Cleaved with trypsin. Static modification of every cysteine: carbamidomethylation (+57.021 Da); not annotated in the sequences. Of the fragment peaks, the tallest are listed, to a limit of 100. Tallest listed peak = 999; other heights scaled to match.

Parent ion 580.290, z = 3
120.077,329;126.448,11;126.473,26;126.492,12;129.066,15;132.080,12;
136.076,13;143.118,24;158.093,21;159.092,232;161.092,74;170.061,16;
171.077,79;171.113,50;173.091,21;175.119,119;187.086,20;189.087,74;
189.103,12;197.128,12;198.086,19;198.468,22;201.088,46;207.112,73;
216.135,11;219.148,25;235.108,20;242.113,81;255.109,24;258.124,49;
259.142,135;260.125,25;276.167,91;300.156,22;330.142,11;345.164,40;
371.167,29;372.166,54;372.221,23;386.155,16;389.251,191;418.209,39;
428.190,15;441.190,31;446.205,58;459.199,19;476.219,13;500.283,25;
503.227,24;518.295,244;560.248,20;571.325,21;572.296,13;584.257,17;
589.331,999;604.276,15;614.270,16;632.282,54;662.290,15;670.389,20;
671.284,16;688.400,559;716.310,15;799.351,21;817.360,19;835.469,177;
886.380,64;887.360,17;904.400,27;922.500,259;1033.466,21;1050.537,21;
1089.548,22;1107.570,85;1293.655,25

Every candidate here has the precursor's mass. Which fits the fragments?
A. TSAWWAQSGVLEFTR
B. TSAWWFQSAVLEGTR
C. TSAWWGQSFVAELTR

Candidate C: TSAWWGQSFVAELTR.

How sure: 99%
Peak identities: 143.12 -> int(VA-28) | 158.09 -> y1-17 | 159.09 -> immonium W | 161.09 -> a2 | 171.08 -> b2-18 | 171.11 -> int(VA) | 173.09 -> int(AE-28) | 175.12 -> y1 | 189.09 -> b2 | 201.09 -> int(AE) | 207.11 -> int(SF-28) | 235.11 -> int(SF) | 242.11 -> b3-18 | 258.12 -> int(AW) | 259.14 -> y2-17 | 260.13 -> b3 | 276.17 -> y2 | 300.16 -> int(VAE) | 372.17 -> int(WGQ) | 372.22 -> y3-17 | 389.25 -> y3 | 418.21 -> a4 | 428.19 -> b4-18 | 446.21 -> b4 | 459.20 -> int(WGQS) | 500.28 -> y4-18 | 518.30 -> y4 | 571.33 -> y5-18 | 572.30 -> y5-17 | 589.33 -> y5 | 614.27 -> b5-18 | 632.28 -> b5 | 670.39 -> y6-18 | 671.28 -> b6-18 | 688.40 -> y6 | 799.35 -> b7-18 | 817.36 -> b7 | 835.47 -> y7 | 886.38 -> b8-18 | 887.36 -> b8-17 | 904.40 -> b8 | 922.50 -> y8 | 1033.47 -> b9-18 | 1107.57 -> y10 | 1293.66 -> y11